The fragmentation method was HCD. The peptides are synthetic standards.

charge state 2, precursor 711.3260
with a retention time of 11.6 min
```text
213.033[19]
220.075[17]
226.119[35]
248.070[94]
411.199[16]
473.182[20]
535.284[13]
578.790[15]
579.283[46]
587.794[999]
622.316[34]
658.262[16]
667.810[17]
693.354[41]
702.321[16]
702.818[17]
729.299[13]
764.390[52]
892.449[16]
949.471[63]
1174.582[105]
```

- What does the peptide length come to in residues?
  Its length is 14 residues.

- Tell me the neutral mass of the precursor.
  First m/z − 1.00728, then × 2: 1420.637 Da.

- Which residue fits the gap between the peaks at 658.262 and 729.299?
  Taking the difference yields 71.037, in agreement with alanine (A), residue mass 71.037.

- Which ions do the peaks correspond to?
  535.284	y5
622.316	y6
693.354	y7
764.390	y8
892.449	y9
949.471	y10
1174.582	y12
587.794	y12^2
667.810	y13^2
248.070	b2
473.182	b4
658.262	b6
729.299	b7
578.790	y12-H2O^2
579.283	y12-NH3^2
220.075	a2
702.321	precursor-H2O^2
702.818	precursor-NH3^2
226.119	int(PQ)
411.199	int(PQGQ)

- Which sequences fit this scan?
  SC[Carbamidomethyl]PQGQAASSATTR [99%]

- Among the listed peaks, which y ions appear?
  y5, y6, y7, y8, y9, y10, y12 and y13.